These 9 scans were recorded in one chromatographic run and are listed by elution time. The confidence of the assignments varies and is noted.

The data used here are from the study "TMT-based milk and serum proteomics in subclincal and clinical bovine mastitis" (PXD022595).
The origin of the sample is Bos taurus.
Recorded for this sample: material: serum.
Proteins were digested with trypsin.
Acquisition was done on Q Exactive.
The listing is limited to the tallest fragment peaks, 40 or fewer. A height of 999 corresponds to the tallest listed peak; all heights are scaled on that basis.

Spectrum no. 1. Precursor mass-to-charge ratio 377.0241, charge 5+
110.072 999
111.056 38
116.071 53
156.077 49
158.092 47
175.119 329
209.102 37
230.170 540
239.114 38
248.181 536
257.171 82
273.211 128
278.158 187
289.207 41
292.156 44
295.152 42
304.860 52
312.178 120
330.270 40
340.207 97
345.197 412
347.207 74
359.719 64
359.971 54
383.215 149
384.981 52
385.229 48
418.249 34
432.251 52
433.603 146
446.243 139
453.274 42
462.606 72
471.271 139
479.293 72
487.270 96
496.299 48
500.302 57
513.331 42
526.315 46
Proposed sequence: no reliable match

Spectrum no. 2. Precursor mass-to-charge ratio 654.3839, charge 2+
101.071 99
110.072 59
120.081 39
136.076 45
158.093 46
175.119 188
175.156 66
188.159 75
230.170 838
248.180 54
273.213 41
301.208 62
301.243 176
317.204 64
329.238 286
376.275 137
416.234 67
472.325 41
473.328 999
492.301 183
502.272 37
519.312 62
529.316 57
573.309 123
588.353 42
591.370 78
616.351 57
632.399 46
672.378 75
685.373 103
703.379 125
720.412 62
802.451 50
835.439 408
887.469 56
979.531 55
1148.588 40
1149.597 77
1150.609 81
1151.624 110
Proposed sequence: no reliable match

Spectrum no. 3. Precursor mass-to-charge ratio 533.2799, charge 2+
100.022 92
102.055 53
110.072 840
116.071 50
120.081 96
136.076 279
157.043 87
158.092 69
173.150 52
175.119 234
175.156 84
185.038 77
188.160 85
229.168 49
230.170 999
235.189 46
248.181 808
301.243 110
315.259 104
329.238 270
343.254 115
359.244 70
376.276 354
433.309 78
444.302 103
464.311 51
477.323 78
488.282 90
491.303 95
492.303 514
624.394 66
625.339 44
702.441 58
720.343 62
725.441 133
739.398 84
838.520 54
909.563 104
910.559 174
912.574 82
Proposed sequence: no reliable match

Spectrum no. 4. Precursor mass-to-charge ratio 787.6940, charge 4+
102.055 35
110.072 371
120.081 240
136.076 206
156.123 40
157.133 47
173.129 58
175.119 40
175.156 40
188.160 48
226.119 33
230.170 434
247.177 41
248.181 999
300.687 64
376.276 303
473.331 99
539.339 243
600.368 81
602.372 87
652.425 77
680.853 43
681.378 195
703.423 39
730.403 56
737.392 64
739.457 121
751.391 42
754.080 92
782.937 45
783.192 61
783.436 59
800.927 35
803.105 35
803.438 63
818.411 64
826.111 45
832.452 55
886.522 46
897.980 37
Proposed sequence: no peptide assigned

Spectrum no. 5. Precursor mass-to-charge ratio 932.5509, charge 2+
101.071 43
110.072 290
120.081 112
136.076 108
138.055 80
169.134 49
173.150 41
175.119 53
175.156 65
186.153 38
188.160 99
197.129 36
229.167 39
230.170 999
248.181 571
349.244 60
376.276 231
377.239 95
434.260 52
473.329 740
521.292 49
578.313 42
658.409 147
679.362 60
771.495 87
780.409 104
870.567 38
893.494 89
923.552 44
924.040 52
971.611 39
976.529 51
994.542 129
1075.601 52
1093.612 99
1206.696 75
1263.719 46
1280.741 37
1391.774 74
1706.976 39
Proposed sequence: [+229.1629]-ILSDLNLVMYPK[+229.1629], probability 25%
Interpreted peaks: 376.28 is y1; 473.33 is y2; 1093.61 is y7; 1206.70 is y8; 658.41 is b4; 771.50 is b5; 1391.77 is b10; 923.55 is parent-H2O 2+; 924.04 is parent-NH3 2+; 136.08 is imm Y; 230.17 is cleaved tag

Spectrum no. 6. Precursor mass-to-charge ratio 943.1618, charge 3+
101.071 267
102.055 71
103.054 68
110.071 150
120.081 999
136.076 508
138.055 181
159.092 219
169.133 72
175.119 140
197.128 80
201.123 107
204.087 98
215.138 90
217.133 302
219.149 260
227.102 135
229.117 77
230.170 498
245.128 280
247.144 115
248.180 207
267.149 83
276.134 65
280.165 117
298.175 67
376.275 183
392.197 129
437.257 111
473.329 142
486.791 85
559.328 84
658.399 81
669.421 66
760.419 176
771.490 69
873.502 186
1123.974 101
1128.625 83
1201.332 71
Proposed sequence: unassigned

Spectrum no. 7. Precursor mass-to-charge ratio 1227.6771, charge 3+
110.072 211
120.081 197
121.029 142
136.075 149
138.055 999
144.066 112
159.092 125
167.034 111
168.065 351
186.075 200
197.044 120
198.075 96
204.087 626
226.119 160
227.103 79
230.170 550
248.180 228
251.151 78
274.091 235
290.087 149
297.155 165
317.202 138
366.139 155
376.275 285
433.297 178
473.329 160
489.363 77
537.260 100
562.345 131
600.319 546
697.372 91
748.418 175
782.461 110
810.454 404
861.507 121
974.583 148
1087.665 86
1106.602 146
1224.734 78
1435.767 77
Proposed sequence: none found
Part of the spectrum fits: [+229.1629]-SPADPIPQAPAMSIETTAYGLLHLLLWEGK[+229.1629], 3+, precursor 1226.67. Ions: 376.28 is y1; 433.30 is y2; 600.32 is b4; 697.37 is b5; 748.42 is y4; 810.45 is b6; 861.51 is y5; 974.58 is y6; 1087.67 is y7; 1106.60 is b9; 1224.73 is y8

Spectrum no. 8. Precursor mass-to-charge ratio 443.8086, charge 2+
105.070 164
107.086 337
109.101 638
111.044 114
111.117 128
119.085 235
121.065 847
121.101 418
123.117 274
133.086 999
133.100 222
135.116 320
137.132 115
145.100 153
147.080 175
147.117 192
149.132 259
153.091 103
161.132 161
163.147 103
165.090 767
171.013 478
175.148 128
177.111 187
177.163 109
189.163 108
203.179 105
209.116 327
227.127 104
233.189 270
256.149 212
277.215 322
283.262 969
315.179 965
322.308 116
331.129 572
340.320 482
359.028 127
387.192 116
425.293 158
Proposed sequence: not identified

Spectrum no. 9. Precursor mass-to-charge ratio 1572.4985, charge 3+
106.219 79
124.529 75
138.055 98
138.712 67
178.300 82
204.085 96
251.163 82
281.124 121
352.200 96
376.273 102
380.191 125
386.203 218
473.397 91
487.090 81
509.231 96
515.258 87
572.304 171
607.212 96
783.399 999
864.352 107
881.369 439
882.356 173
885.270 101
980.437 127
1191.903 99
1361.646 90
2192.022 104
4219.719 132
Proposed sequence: unassigned